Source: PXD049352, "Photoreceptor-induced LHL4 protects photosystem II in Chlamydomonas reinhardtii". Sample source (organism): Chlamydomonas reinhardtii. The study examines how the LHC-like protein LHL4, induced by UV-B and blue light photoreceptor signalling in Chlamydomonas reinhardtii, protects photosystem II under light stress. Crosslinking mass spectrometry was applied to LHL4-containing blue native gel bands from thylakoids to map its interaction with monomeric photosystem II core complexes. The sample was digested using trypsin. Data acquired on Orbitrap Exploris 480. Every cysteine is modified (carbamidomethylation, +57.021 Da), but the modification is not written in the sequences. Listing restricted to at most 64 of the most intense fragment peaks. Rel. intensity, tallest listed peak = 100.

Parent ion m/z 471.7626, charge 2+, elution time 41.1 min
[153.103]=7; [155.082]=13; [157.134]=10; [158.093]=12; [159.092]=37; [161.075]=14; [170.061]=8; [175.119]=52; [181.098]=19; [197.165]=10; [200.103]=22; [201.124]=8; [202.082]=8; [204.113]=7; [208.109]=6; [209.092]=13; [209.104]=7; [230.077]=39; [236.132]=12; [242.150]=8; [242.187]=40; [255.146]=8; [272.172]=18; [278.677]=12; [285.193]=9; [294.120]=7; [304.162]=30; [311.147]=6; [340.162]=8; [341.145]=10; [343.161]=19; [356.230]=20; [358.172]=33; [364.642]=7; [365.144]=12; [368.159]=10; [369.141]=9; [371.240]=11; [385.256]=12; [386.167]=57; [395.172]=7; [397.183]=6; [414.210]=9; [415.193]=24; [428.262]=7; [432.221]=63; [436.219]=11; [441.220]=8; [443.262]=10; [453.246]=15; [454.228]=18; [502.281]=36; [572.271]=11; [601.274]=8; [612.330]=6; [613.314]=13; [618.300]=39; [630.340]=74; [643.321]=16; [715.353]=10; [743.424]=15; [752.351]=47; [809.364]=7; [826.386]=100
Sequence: AGAIQMVPR - 99%
Molecular formula: C40H71N13O11S
Monoisotopic mass: 941.5117 Da
Precursor error: -1.1 ppm
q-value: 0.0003
Taxon: Chlamydomonas reinhardtii
Order not fixed by the main ion series: A1-A3
Marked peaks: 630.340 -> y5 | 175.119 -> y1 | 502.281 -> y4 | 200.103 -> b3 | 272.172 -> y2 | 743.424 -> y6 | 613.314 -> y5-NH3 | 158.093 -> y1-NH3 | 371.240 -> y3 | 242.150 -> internal GAI | 255.146 -> y2-NH3